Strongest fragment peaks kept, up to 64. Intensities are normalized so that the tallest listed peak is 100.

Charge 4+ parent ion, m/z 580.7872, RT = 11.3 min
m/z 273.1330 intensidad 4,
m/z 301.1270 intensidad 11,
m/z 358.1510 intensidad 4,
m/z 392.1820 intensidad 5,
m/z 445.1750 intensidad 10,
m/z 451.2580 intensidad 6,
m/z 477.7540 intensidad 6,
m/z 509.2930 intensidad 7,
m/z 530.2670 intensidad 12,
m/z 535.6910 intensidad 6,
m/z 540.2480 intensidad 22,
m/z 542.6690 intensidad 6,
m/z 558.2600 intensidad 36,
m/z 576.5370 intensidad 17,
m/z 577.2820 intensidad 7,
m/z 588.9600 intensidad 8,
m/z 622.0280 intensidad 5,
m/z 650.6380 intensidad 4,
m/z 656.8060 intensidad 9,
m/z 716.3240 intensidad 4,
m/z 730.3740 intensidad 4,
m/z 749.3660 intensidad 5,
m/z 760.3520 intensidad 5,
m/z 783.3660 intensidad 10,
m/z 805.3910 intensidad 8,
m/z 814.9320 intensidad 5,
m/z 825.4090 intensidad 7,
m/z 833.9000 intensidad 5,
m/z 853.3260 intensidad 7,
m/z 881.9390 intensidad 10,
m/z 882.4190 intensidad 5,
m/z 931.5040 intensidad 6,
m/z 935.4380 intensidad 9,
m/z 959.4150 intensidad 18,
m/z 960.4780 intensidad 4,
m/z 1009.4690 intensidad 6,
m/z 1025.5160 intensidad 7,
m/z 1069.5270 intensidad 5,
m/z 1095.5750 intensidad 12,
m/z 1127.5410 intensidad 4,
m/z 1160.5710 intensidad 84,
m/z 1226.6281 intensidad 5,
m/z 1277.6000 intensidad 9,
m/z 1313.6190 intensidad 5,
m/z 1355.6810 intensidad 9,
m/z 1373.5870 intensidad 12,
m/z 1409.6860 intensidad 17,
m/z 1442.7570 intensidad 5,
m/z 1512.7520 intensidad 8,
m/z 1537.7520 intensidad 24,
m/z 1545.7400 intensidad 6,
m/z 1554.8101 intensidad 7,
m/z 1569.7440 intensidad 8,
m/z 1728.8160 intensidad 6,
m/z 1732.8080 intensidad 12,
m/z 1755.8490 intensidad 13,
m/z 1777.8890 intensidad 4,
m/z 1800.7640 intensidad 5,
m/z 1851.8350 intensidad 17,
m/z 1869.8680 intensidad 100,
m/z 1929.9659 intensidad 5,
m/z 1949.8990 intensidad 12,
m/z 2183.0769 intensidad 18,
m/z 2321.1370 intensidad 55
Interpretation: HYGSLPQKSQRTQDENPVVH [90%]
Modifications: none
Chemical formula: C99H154N32O33
Theoretical neutral mass: 2319.1356 Da
Bond coverage: 9 of 19
Protein: Myelin basic protein (Mbp, P02688)
Protein positions: 93-112
Residues the ladder does not order: P6-Q7, S9-E15, P17-H20
Peak annotations:
| m/z | ion |
|---|---|
| 451.26 | y4+ |
| 1409.69 | y12+ |
| 1537.75 | y13+ +K |
| 881.94 | y15++ +PQ |
| 2183.08 | y19+ |
| 301.13 | b2+ +HY |
| 358.15 | b3+ +G |
| 445.18 | b4+ +S |
| 558.26 | b5+ +L |
| 783.37 | b7+ +PQ |
| 392.18 | b7++ |
| 1755.85 | b15+ |
| 1869.87 | b16+ +N |
| 935.44 | b16++ |
| 760.35 | y13-H2O++ |
| 540.25 | b5-H2O+ |
| 805.39 | b14-NH3++ |
| 1851.84 | b16-H2O+ |
| 1949.90 | b17-NH3+ |
| 273.13 | a2+ |
| 530.27 | a5+ |
| 576.54 | prec-NH3++++ |
| 1160.57 | prec++ |

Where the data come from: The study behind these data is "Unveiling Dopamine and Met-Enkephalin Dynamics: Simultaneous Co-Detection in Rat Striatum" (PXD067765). Derived from Rattus norvegicus. Undigested sample; no protease applied. MS used: timsTOF Pro 2.